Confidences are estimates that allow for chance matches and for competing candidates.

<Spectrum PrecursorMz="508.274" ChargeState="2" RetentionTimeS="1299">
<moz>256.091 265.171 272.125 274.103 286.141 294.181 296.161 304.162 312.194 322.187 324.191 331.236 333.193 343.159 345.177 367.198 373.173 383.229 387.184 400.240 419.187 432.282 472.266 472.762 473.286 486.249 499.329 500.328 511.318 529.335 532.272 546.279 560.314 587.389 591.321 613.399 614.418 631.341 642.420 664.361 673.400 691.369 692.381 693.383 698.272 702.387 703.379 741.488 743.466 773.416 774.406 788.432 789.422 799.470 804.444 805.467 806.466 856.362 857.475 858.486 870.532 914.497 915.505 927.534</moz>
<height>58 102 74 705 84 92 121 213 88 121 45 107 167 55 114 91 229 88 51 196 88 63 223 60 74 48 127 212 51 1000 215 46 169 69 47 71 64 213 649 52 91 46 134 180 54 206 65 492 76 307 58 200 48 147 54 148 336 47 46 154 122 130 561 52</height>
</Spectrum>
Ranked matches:
1. ELAAVLDER - high
PTMs: none | Theoretical neutral mass: 1014.5346 Da | Bonds covered: 5 of 8 | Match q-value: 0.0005 | Species: Myxococcus xanthus | Observed mass: 1014.533 Da
Peak assignments:
296.16: b3-H2O
304.16: y2
367.20: b4-H2O
419.19: y3
532.27: y4
631.34: y5
773.42: y7

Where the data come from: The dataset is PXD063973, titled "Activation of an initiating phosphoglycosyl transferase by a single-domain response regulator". Sample species: Myxococcus xanthus DK 1622. Sample conditions: strain: DK1622 background; material: cells. The protein sample was treated with trypsin for digestion. Instrument: Orbitrap Exploris 480, HCD.